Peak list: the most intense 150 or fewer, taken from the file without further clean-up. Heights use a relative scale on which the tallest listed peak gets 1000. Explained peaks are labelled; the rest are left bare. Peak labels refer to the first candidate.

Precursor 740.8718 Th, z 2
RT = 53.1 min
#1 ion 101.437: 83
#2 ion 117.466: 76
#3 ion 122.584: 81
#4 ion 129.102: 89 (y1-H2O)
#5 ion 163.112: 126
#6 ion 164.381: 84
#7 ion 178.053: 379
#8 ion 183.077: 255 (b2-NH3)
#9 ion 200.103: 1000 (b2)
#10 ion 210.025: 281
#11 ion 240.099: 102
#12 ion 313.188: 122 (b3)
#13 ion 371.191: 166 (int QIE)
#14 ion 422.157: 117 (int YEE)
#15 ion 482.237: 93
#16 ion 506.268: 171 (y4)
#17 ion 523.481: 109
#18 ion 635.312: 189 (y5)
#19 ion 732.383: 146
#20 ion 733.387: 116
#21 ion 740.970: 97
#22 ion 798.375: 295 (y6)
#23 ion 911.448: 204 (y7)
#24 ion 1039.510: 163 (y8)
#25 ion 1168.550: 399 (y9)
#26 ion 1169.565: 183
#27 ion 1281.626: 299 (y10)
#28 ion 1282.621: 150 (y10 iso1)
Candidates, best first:
* AQIEQIYEEMVK (prob. 0.99)
PTMs: none
Formula: C65H105N15O22S
Calculated monoisotopic mass: 1479.7279 Da
Precursor mass error: +0.8 ppm
Bonds covered: 7 of 11
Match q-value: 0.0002
Measured neutral mass: 1479.729 Da
Stretches of unproven order: A1-Q2, E9-K12

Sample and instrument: Protease: trypsin. Spectra were recorded on Q Exactive using HCD fragmentation.